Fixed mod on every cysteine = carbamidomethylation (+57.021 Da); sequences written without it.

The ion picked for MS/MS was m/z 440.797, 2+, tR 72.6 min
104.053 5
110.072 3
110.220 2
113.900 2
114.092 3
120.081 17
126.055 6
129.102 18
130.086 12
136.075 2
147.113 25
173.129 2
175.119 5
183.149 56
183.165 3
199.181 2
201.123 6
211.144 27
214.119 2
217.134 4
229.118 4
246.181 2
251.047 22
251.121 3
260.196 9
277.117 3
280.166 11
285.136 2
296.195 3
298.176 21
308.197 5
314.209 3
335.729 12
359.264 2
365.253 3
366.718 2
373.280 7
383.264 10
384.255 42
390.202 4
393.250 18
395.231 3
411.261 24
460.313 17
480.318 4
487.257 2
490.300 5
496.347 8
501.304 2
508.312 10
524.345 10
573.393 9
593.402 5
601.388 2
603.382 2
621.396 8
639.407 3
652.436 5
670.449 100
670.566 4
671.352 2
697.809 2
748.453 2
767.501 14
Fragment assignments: 129.102 (y1-H2O), 130.086 (y1-NH3), 147.113 (y1), 173.129 (int(SI-CO)), 183.149 (a2), 201.123 (int(SI)), 211.144 (b2), 260.196 (y2), 280.166 (int(PSI-H2O)), 296.195 (int(SIL-H2O)), 298.176 (int(PSI)), 308.197 (b3), 314.209 (int(SIL)), 335.729 (y6^2), 373.280 (y3), 384.255 (y7^2), 395.231 (b4), 411.261 (int(PSIL)), 480.318 (a5), 490.300 (b5-H2O), 508.312 (b5), 524.345 (int(PSILL)), 573.393 (y5), 593.402 (a6), 603.382 (b6-H2O), 621.396 (b6), 652.436 (y6-H2O), 670.449 (y6), 767.501 (y7)
First choice: LPPSILLK (confident, 99%)
Mods: none
Formula: C43H77N9O10
Monoisotopic mass: 879.5793 Da
Backbone bonds with an ion: 7 of 7
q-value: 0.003
Observed mass: 879.579 Da

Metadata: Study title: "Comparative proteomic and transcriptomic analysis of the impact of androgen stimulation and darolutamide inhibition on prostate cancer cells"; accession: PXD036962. Organism(s): Homo sapiens. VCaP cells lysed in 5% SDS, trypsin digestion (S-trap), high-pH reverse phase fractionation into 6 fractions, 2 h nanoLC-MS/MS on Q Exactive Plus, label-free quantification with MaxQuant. The sample: strain: VCaP; material: prostate cancer cell line. The digesting enzyme was trypsin. Mass spectrometer: Q Exactive Plus. Fragmentation method: HCD.